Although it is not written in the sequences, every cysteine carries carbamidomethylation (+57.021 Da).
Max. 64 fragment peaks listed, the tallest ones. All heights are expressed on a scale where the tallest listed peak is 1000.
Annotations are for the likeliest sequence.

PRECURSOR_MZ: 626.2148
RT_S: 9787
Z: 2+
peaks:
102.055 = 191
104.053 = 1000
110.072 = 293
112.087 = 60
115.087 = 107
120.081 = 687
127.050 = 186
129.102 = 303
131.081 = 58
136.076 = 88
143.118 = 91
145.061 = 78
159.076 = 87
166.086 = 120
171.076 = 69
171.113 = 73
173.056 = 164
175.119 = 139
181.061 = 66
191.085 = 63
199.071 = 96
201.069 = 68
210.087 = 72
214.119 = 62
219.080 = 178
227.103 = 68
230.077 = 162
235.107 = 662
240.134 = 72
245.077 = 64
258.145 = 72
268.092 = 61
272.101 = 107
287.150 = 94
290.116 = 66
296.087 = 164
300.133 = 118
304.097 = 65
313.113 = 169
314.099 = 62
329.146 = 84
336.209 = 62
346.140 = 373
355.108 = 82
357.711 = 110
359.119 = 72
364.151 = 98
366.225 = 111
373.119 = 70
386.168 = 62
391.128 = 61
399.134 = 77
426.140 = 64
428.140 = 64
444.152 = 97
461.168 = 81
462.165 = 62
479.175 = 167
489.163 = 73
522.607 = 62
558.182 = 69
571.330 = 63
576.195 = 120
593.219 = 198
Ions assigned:
102.055 Imm-E
104.053 Imm-M
120.081 Imm-F
131.081 int SA-CO
143.118 int AV-CO
145.061 a2
159.076 int SA
166.086 y1
171.113 int AV
173.056 b2
191.085 int MS-CO
201.069 int MS-H2O
214.119 int VN
219.080 int MS
230.077 int ND
235.107 y2-H3PO4
240.134 int SAV-H2O
245.077 int DE
258.145 int SAV
290.116 int MSA
304.097 b3
329.146 int VND
359.119 int NDE
364.151 y3-H3PO4
373.119 b4-H2O
391.128 b4
444.152 b5-H2O
462.165 b5
479.175 y4-H3PO4
593.219 y5-H3PO4
Peptide: GDMSAVNDES(+79.97)F (0.99)
Modified residues: phosphorylation on S10
Precursor error: -1.0 ppm
Bond coverage: 5 of 10
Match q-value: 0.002
From protein: RING1 and YY1-binding protein (RYBP, Q8N488)
Residues: 218-228
Taxon: Homo sapiens
Observed mass: 1250.415 Da

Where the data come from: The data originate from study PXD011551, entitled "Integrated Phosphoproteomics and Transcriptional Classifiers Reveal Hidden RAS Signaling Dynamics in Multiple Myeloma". Sample species: Homo sapiens. Recorded for this sample: health: multiple myeloma; strain: AMO-1; extract: phosphopeptide enrichment (Fe3+-IMAC). Peptides were produced with trypsin as the protease. Peptides were fragmented with HCD and the spectra were recorded on Q Exactive Plus.